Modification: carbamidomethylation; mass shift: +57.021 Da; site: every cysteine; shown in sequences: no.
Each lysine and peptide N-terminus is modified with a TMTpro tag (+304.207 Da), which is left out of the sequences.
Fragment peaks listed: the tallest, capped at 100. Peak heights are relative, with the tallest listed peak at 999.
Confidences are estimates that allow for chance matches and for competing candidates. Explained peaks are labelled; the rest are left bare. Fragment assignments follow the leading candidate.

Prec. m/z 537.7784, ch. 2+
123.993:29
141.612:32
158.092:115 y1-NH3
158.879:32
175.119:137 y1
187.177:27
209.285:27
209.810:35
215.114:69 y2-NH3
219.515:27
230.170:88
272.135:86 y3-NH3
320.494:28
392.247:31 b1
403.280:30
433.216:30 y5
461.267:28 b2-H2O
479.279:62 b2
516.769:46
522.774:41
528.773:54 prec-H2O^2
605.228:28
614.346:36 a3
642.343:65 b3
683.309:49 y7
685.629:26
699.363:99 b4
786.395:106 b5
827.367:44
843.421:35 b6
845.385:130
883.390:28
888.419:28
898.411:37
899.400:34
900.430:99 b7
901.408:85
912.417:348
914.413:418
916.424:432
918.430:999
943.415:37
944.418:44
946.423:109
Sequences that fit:
1) SSYGSGGR | 0.99
Calculated mass: 1073.5426 Da
Intensity explained: 25%
Backbone bonds with an ion: 7 of 7
Precursor neutral mass: 1073.542 Da
Termini: one end was not made by the enzyme
Order not fixed by the main ion series: none

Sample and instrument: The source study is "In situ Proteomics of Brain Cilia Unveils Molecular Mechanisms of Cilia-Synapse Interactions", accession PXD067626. The sample derives from Mus musculus. Recorded for this sample: extract: streptavidin-enriched biotinylated proteins; fraction: fraction 8. The proteins had been digested by trypsin. Fragment ions were generated by HCD.